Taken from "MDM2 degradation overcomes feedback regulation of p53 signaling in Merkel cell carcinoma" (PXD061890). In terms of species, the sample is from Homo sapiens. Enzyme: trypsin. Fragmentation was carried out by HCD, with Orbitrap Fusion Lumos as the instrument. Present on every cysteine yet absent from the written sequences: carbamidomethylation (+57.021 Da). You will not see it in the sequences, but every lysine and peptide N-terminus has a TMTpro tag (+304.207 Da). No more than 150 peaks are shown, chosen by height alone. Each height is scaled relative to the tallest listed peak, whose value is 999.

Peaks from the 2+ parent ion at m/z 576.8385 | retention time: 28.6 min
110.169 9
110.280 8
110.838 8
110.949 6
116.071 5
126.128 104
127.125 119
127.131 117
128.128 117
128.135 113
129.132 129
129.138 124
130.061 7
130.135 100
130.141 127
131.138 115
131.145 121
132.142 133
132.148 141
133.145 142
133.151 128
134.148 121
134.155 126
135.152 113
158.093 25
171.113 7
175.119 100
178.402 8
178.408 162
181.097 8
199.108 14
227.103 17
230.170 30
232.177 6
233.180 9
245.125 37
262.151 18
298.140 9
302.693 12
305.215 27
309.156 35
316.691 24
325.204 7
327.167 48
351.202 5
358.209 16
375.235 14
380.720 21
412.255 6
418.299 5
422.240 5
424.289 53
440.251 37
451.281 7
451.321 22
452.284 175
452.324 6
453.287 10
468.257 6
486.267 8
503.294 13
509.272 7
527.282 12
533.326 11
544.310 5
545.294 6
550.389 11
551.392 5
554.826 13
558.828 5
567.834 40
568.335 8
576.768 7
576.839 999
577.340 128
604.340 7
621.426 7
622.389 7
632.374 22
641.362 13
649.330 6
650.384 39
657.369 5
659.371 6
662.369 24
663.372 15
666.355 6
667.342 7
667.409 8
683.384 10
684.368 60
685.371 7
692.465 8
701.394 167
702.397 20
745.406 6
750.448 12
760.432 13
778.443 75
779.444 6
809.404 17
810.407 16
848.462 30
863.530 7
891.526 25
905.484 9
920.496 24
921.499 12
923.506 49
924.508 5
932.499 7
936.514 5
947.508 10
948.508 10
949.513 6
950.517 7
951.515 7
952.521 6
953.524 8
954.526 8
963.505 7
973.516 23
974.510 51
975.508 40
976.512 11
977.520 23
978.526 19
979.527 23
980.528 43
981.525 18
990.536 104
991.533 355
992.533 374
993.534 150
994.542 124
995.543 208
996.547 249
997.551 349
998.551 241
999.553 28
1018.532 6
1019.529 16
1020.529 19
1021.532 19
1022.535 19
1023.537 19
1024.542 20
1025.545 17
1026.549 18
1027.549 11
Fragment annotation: 175.119 [y(1)], 262.151 [y(2)], 375.235 [y(3)], 503.294 [y(4)], 604.340 [y(5)], 701.394 [y(6)], 351.202 [y(6)^2+], 452.284 [b(1)], 650.384 [b(3)], 778.443 [b(4)], 891.526 [b(5)], 158.093 [y(1)-NH3], 245.125 [y(2)-NH3], 358.209 [y(3)-NH3], 486.267 [y(4)-NH3], 683.384 [y(6)-H2O], 684.368 [y(6)-NH3], 632.374 [b(3)-H2O], 760.432 [b(4)-H2O], 424.289 [a(1)], 622.389 [a(3)], 750.448 [a(4)], 863.530 [a(5)], 567.834 [precursor-H2O^2+], 576.839 [precursor^2+], 309.156 [int. PTQ-H2O], 327.167 [int. PTQ], 440.251 [int. PTQL], 527.282 [int. PTQLS], 305.215 [whole tag], 126.128 [reporter], 127.125 [reporter], 127.131 [reporter], 128.128 [reporter], 128.135 [reporter], 129.132 [reporter], 129.138 [reporter], 130.135 [reporter], 130.141 [reporter], 131.138 [reporter], 131.145 [reporter], 132.142 [reporter], 132.148 [reporter], 133.145 [reporter], 133.151 [reporter], 134.148 [reporter], 134.155 [reporter], 135.152 [reporter], 453.287 [b(1) M+1], 568.335 [precursor-H2O^2+ M+1], 577.340 [precursor^2+ M+1], 685.371 [y(6)-NH3 M+1], 702.397 [y(6) M+1], 779.444 [b(4) M+1]
ID: FPTQLSR [0.99]
Modifications: only the fixed ones
Formula: C46[13C]7H86N12[15N]2O14
Calculated mass: 1151.6623 Da
Precursor mass error: +0.1 ppm
Backbone bonds with an ion: 6 of 6
From protein: WD40 repeat-containing protein SMU1 (SMU1, Q2TAY7)
Taxon: Homo sapiens